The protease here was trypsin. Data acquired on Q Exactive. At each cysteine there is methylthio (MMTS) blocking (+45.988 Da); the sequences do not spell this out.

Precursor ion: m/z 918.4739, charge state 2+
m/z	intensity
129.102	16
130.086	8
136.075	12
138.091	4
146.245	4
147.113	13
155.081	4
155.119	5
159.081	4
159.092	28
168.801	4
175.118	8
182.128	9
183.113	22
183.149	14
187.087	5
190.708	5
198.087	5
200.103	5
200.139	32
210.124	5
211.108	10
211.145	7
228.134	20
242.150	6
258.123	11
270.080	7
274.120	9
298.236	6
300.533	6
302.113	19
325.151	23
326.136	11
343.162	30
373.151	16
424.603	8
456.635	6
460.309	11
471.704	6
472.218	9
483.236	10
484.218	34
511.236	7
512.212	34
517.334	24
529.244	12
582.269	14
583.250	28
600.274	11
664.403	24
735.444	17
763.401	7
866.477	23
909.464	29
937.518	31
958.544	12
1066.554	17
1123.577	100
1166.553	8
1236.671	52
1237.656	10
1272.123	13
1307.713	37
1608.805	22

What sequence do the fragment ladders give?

With a charge of 2+, the precursor at m/z 918.4739 amounts to 1834.933 Da as a neutral molecule.

y-ion ladder, read starting at the C-terminus, from H2O plus a proton (19.018):
y1 147.113: +128.095 = K
y 460.309: +313.196 = an unresolved gap
y 517.334: +57.025 = G
y 664.403: +147.069 = F
y 735.444: +71.041 = A
y 866.477: +131.033 = M
y 937.518: +71.041 = A
y 1066.554: +129.036 = E
y 1123.577: +57.023 = G
y 1236.671: +113.094 = L/I
y 1307.713: +71.042 = A
y 1608.805: +301.092 = a mass that would fit D + W
MH+ minus the last y ion: 227.14 = a mass that would fit A + R, or L/I + N, or Q + V

b ladder from the N-terminus, baseline proton = 1.007:
b2 228.134: +227.127 = a mass that would fit A + R, or L/I + N, or Q + V
b3 343.162: +115.028 = D
b4 529.244: +186.082 = W
b5 600.274: +71.030 = A

Result: [gap 227.127]DWALGEAMAFG[gap 313.196]K, incomplete where a mass is shown. Read L as L or I.

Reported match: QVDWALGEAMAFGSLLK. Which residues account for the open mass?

- QV: calculated 227.127, observed 227.127
- SLL: calculated 313.200, observed 313.196
The whole peptide comes to 1834.929 Da, against 1834.933 measured.

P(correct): 0.99
Annotation: 129.102: y1-18, 130.086: y1-17, 147.113: y1, 159.092: W immonium, 200.139: a2, 210.124: b2-18, 211.108: b2-17, 228.134: b2, 242.150: int(ALG), 258.123: int(WA), 274.120: int(AMA), 302.113: int(DW), 325.151: b3-18, 326.136: b3-17, 343.162: b3, 373.151: int(DWA), 460.309: y4, 472.218: int(VDWA), 511.236: b4-18, 512.212: b4-17, 517.334: y5, 529.244: b4, 582.269: b5-18, 583.250: b5-17, 600.274: b5, 664.403: y6, 735.444: y7, 866.477: y8, 909.464: p-18^2+, 937.518: y9, 1066.554: y10, 1123.577: y11, 1236.671: y12, 1307.713: y13, 1608.805: y15